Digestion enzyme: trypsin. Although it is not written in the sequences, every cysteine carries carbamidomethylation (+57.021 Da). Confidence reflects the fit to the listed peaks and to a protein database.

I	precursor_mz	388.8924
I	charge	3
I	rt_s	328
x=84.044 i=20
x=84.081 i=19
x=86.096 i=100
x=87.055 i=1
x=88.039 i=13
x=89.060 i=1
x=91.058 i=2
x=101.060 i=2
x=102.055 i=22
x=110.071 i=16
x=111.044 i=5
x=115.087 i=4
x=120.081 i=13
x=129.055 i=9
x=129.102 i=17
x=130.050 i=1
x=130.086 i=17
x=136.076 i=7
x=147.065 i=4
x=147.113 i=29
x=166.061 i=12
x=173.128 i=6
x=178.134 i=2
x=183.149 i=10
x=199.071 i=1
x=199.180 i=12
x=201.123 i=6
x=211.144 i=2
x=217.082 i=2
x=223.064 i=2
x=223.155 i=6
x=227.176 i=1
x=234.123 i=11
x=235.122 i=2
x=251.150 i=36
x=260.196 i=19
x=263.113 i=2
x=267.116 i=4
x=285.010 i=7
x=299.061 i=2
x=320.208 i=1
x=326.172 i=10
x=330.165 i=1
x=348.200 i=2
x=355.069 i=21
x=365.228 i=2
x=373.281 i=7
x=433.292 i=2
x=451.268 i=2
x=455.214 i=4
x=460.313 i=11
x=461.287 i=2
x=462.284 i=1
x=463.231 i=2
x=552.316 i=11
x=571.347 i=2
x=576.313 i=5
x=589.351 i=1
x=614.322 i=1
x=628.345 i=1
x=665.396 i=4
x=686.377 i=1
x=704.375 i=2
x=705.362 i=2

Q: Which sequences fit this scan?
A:
1. LHPIDESLIK (99%)

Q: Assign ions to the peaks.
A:
84.044  E-H2O immonium
84.081  K-NH3 immonium
86.096  L/I immonium
88.039  D immonium
102.055  E immonium
110.071  H immonium
129.102  y1-H2O
130.086  y1-NH3
147.113  y1
173.128  internal SL-CO
183.149  internal PI-CO
199.071  internal ES-H2O
199.180  internal LI-CO
201.123  internal SL
211.144  internal PI
217.082  internal ES
223.155  a2
227.176  internal LI
251.150  b2
260.196  y2
320.208  a3
326.172  internal PID
330.165  internal ESL
348.200  b3
373.281  y3
433.292  a4
455.214  internal PIDE
460.313  y4
461.287  b4
463.231  internal HPID
571.347  y5-H2O
576.313  b5
589.351  y5
686.377  y6-H2O
704.375  y6
705.362  b6

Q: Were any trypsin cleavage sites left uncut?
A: None were missed.

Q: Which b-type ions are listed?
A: b2, b3, b4, b5 and b6.